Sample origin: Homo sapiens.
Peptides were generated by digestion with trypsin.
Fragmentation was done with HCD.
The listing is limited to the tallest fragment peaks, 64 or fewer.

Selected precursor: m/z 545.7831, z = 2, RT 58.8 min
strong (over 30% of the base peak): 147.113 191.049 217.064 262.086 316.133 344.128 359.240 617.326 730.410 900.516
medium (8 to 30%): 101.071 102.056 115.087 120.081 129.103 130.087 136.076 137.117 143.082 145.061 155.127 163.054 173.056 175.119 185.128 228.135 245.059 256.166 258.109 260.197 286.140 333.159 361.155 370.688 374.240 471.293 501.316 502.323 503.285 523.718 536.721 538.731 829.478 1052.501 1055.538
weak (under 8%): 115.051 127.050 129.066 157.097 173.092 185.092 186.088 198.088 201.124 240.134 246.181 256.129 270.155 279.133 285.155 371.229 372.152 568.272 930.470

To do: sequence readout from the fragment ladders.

The precursor appears at m/z 545.7831 with charge 2+; its neutral mass is 1089.552 Da.

For the y series, read from the C-terminus and start from water plus a proton (19.018):
y1 147.113: +128.095 = K
y2 246.181: +99.068 = V
y3 374.240: +128.059 = Q
y4 503.285: +129.045 = E
y5 617.326: +114.041 = N
y6 730.410: +113.084 = L/I
y7 829.478: +99.068 = V
y8 900.516: +71.038 = A
From the end of the y ladder to the whole peptide (MH+): 190.04 = M(+15.99) with the terminal +43.01

Series: b; read from: N-terminus; start: a proton (1.007):
b1 191.049: +190.042 = M(+15.99) with the terminal +43.01
b2 262.086: +71.037 = A
b3 361.155: +99.069 = V

matched_peptide = [Carbamyl]-M[Oxidation]AVLNEQVK; calculated_mass = 1089.549 Da. Telling L from I takes more than these masses.

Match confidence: 0.99
Peak labels: 730.410 [y6], 191.049 [b1], 262.086 [b2], 900.516 [y8], 617.326 [y5], 147.113 [y1], 129.103 [y1-H2O], 829.478 [y7], 163.054 [a1], 361.155 [b3], 101.071 [imm Q], 102.056 [imm E], 503.285 [y4], 130.087 [y1-NH3], 333.159 [a3], 374.240 [y3], 246.181 [y2], 372.152 [internal NEQ], 198.088 [b2-CH4SO]